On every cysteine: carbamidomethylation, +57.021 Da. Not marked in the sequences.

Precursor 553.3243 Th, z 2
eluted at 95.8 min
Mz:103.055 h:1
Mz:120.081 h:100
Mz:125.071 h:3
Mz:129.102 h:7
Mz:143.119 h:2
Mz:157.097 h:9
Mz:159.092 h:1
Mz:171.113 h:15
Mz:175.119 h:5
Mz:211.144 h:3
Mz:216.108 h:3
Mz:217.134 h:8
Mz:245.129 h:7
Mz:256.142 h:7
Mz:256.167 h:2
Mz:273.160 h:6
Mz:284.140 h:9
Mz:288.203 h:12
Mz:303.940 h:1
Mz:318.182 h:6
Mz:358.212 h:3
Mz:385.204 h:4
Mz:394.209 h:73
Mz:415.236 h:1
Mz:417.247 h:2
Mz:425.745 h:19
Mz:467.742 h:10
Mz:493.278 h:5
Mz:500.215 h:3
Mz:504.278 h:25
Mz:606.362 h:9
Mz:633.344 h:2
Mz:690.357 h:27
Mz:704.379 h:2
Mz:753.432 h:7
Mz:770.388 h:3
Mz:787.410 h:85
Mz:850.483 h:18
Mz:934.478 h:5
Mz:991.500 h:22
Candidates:
1. GVVPFIFQAK, probability 99%
Modifications: none
Elemental formula: C55H84N12O12
Precursor error: +0.8 ppm
Explained intensity: 34%
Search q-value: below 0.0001
Species: Mus musculus
Identified fragments: 493.278 = y4+; 606.362 = y5+; 753.432 = y6+; 850.483 = y7+; 425.745 = y7++; 157.097 = b2+; 256.167 = b3+; 129.102 = a2+; 358.212 = int PFI; 633.344 = int PFIFQ; 704.379 = int PFIFQA; 120.081 = Imm-F

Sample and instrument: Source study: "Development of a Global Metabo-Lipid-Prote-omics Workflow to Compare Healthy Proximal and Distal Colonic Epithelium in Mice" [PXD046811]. Sample source (organism): Mus musculus. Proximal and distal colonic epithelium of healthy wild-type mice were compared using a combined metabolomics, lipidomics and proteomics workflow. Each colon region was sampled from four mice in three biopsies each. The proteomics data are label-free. Experimental condition: genotype: wild type; health: healthy. The proteins had been digested by trypsin. MS2 spectra: HCD, acquired on Q Exactive HF-X.